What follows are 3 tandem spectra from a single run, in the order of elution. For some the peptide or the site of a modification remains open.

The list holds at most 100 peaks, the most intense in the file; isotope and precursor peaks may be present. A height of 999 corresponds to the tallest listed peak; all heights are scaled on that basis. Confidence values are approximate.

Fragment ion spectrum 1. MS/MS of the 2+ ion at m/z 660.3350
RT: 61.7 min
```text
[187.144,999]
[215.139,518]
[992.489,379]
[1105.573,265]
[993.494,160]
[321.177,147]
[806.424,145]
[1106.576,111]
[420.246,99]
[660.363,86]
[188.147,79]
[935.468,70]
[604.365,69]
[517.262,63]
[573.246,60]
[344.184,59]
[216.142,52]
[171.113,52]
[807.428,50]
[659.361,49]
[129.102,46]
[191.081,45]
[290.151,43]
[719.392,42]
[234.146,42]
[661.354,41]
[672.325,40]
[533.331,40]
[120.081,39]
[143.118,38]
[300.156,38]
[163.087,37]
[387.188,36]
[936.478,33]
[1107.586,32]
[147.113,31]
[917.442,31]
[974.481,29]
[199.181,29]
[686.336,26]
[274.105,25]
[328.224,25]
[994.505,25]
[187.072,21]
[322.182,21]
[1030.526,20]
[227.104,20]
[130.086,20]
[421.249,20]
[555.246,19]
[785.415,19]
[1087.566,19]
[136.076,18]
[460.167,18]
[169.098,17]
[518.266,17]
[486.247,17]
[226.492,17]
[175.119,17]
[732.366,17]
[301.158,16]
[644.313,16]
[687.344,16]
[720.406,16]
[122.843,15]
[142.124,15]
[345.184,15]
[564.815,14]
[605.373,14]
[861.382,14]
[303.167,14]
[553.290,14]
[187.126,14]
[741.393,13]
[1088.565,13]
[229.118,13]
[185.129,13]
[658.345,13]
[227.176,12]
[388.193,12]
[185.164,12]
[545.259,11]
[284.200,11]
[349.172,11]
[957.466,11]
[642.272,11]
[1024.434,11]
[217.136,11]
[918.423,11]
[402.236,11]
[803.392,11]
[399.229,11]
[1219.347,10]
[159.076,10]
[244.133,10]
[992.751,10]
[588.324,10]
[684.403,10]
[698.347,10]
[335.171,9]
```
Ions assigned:
- 147.113: y1
- 349.172: y3
- 517.262: y5
- 732.366: y7
- 917.442: y9
- 1030.526: y10
- 191.081: b1
- 290.151: b2
- 588.324: b5
- 803.392: b7
- 129.102: y1-H2O
- 130.086: y1-NH3
- 244.133: y2-H2O
- 163.087: a1
- 120.081: Imm-F
- 518.266: y5 iso1
Sequence: (+43.01)-FVINASQPASDK
Certainty: uncertain
Alternatives: none found

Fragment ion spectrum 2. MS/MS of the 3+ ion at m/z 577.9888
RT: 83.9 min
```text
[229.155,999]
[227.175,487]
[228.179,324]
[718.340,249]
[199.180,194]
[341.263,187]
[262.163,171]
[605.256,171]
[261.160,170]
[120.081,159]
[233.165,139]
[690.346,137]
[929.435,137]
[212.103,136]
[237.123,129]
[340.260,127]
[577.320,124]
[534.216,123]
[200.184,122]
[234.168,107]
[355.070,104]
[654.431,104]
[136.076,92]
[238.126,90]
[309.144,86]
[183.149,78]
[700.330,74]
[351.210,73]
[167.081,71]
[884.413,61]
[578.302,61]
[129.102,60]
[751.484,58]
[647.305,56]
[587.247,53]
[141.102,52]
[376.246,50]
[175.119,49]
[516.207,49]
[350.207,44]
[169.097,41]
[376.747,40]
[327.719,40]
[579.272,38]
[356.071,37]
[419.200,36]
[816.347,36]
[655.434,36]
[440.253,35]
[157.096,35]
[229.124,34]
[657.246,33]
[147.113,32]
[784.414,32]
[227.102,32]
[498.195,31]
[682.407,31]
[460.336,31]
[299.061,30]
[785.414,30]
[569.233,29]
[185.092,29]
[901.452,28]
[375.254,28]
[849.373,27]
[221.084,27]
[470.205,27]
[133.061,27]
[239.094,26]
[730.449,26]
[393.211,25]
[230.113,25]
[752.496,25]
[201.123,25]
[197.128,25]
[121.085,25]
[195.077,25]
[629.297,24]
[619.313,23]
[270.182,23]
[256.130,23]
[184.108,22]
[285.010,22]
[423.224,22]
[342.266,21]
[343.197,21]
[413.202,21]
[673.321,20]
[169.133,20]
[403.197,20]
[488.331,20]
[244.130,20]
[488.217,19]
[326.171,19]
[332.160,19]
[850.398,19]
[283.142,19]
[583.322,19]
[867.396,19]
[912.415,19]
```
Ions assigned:
- 175.119: y1
- 654.431: y6
- 327.719: y6^2
- 751.484: y7
- 376.246: y7^2
- 867.396: b8
- 849.373: b8-H2O
- 376.747: y7^2 iso1
- 655.434: y6 iso1
Sequence: QPDNPSLDLPPVVLAR isolated at M+1
Certainty: outside chance
Alternatives: none found

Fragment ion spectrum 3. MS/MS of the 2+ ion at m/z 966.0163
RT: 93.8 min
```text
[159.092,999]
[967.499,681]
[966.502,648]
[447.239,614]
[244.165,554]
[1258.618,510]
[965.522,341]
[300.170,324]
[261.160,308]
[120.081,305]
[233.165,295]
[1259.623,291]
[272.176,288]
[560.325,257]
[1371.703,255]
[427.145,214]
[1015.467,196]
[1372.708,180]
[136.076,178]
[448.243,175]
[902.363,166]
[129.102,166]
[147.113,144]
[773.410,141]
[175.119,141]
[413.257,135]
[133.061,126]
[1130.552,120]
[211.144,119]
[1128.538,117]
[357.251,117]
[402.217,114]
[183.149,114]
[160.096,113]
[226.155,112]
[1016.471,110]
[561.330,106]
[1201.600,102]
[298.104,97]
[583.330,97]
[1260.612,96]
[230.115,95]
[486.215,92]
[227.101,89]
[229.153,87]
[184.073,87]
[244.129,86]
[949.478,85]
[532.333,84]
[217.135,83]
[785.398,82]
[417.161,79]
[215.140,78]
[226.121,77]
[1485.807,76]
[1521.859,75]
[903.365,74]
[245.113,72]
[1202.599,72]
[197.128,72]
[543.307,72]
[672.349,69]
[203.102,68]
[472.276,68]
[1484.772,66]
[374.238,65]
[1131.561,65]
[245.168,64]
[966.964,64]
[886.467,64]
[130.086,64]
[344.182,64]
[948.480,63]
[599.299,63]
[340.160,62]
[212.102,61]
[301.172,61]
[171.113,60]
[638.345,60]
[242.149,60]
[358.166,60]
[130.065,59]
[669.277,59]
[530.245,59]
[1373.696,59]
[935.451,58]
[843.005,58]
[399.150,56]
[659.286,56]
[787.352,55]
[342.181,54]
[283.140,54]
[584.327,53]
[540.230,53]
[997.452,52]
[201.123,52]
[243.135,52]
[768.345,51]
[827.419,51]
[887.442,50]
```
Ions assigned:
- 147.113: y1
- 244.165: y2
- 357.251: y3
- 472.276: y4
- 543.307: y5
- 773.410: y7
- 1130.552: y10
- 1201.600: y11
- 1258.618: y12
- 1371.703: y13
- 1484.772: y14
- 261.160: b2
- 447.239: b3
- 560.325: b4
- 129.102: y1-H2O
- 130.086: y1-NH3
- 226.155: y2-H2O
- 827.419: y15-NH3^2
- 233.165: a2
- 171.113: internal LG
- 183.149: internal IP-CO
- 201.123: internal IS
- 211.144: internal IP
- 215.140: internal EI-CO
- 242.149: internal LGA
- 243.135: internal EI
- 272.176: internal IW-CO
- 300.170: internal IW
- 344.182: internal ISE(+14.02)
- 413.257: internal IWL
- 417.161: internal SE(+14.02)AD
- 120.081: Imm-F
- 159.092: Imm-W
- 160.096: Imm-W iso1
- 245.168: y2 iso1
- 301.172: internal IW iso1
- 448.243: b3 iso1
- 561.330: b4 iso1
- 1131.561: y10 iso1
- 1202.599: y11 iso1
- 1259.623: y12 iso1
- 1372.708: y13 iso1
Sequence: FIWLLGADEISE(+14.02)ADIPK
Certainty: favoured
Alternatives: FIWLLGAD(+14.02)EISEADIPK, outside chance; FIWLLGADE(+14.02)ISEADIPK, outside chance
The fragments leave the site open.

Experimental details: Organism(s): Sporothrix sp. Cleavage enzyme: trypsin. Spectra from Orbitrap Exploris 480, fragmentation method HCD.